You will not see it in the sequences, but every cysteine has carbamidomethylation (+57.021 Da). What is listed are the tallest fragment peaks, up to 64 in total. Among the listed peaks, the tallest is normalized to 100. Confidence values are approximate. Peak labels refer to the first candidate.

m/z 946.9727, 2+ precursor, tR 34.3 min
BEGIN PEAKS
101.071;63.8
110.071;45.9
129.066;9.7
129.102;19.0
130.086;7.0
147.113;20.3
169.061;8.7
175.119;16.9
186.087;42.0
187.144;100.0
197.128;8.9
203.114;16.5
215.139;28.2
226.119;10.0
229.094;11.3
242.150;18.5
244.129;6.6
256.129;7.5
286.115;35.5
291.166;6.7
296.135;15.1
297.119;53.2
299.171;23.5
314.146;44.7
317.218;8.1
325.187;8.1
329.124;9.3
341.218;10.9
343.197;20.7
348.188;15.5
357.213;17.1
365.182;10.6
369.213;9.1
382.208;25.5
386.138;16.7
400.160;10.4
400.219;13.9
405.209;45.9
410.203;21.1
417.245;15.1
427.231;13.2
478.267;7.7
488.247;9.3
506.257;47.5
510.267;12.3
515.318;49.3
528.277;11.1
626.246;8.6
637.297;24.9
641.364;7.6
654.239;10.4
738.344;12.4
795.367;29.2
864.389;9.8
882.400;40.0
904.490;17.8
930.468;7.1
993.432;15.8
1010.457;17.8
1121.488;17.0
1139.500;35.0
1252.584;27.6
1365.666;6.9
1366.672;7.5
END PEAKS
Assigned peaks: immonium Q 101.071, y1-H2O 129.102, y1-NH3 130.086, y1 147.113, internal QG 186.087, a2 187.144, b2-H2O 197.128, b2 215.139, internal LQ 242.150, y3 291.166, internal LQG 299.171, internal QGQ 314.146, b3-H2O 325.187, b3 343.197, y4 348.188, b4-H2O 382.208, b4 400.219, y5 405.209, internal LQGQ 427.231, y6-H2O 488.247, y6 506.257, b5-H2O 510.267, b5 528.277, y7 637.297, b6 641.364, y8 738.344, y9 795.367, y10-H2O 864.389, y10 882.400, y11-NH3 993.432, y11 1010.457, y12-H2O 1121.488, y12 1139.500, y13 1252.584, y14 1365.666, y14 iso1 1366.672
Plausible peptides:
1. TLQGQIIEQSGTMTGGGSK (firm)
Formula: C77H133N23O30S
Explained intensity: 65%
Cleavages seen: 16 of 18
Protein's organism: Homo sapiens
Order not fixed by the main ion series: T1-L2, G17-S18

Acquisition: Origin (species): Homo sapiens. Conditions of this sample: clinical group: histologically normal; time: adult; material: monocytes; extract: basic reversed-phase peptide fractionation; method: basic reversed-phase fractionation, LTQ Orbitrap Velos; fraction: 04. Frag. method: HCD.